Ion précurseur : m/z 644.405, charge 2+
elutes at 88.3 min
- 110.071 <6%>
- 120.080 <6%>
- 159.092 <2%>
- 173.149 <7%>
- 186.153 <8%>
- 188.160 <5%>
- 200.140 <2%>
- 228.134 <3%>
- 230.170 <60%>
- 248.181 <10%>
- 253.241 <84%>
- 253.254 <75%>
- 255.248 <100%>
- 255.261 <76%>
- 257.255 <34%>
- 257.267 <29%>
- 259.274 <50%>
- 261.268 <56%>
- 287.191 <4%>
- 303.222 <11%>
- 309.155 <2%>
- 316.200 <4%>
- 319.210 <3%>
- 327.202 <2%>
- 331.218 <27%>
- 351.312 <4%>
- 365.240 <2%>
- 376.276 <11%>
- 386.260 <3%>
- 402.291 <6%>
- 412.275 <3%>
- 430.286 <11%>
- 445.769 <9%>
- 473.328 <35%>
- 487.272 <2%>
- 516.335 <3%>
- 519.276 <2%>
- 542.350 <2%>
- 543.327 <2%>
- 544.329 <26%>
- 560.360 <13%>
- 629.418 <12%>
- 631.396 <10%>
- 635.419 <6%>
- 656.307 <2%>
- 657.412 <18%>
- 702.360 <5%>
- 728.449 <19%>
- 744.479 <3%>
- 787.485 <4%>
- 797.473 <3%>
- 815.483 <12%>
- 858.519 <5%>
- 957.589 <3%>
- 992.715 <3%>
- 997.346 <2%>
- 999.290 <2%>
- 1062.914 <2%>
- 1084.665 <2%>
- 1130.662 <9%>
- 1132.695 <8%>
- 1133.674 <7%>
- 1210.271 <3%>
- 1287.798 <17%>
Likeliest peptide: (+229.16)-TVNLASPK(+229.16) 0.99
PTMs: a TMT 6/10/11-plex tag on the N-terminus and a TMT 6/10/11-plex tag on K8
Calculated monoisotopic mass: 1286.7964 Da
Explained intensity: 33%
Source protein: AarF domain-containing kinase (MGAL_10B003965, A0A8B6E1U6)
Position in protein: 485-492
Explained peaks: y1 at 376.28; y2 at 473.33; y3 at 560.36; y4 at 631.40; y4^2 at 316.20; y5 at 744.48; y6 at 858.52; y7 at 957.59; b1 at 331.22; b2 at 430.29; b3 at 544.33; b4 at 657.41; b5 at 728.45; b6 at 815.48; y3-H2O at 542.35; b2-H2O at 412.28; b6-H2O at 797.47; a1 at 303.22; a2 at 402.29; a3 at 516.34; a4 at 629.42; a6 at 787.49; precursor at 1287.80; VNL internal at 327.20; tag ion at 230.17

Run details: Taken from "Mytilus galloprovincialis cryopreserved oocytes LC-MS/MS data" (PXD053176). Sample source (organism): Mytilus galloprovincialis. Recorded for this sample: material: oocytes; multiplexed conditions: seawater control, DMSO 1.5 M, ethylene glycol 1.5 M, each cryoprotectant with flash freezing or monitored slow freezing; fraction: 7. Proteins were subjected to digestion with trypsin. Spectra were acquired on LTQ Orbitrap Elite.